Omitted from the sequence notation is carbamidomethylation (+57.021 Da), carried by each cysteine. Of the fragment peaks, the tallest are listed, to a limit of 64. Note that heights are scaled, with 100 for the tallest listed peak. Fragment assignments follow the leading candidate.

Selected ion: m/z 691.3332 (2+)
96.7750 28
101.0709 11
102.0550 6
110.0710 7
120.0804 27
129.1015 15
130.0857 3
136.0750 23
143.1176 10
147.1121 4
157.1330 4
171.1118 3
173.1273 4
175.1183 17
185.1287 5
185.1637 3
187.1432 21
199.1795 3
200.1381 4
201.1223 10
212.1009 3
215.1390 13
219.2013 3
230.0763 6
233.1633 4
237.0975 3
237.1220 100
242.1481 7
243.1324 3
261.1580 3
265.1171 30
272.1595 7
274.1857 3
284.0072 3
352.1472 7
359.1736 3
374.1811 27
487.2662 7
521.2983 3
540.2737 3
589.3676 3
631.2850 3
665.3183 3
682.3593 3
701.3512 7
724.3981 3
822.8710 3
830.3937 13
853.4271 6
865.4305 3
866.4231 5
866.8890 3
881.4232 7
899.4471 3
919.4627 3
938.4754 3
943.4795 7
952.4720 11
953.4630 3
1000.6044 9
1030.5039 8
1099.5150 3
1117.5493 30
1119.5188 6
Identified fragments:
| m/z | ion |
|---|---|
| 237.1220 | y2 |
| 1117.5493 | y10 |
| 265.1171 | b2 |
| 120.0804 | immonium F |
| 374.1811 | y3 |
| 136.0750 | immonium Y |
| 215.1390 | internal LE-CO |
| 830.3937 | y7 |
| 201.1223 | internal SL |
| 1030.5039 | y9 |
| 943.4795 | y8 |
| 352.1472 | b3 |
| 701.3512 | y6 |
| 487.2662 | y4 |
| 110.0710 | immonium H |
| 102.0550 | immonium E |
| 173.1273 | internal SL-CO |
| 243.1324 | internal LE |
| 1099.5150 | y10-H2O |
Interpretation: TYSSLEDVIHAF (0.99)
Chemical formula: C63H92N14O21
Intensity explained: 57%
Order not fixed by the main ion series: T1-Y2, D7-V8, A11-F12

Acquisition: Conditions of this sample: organism: Synechococcus; treatment: cyanophage infection. Cleaved with trypsin. For these measurements the instrument was Q Exactive and fragmentation was done by HCD.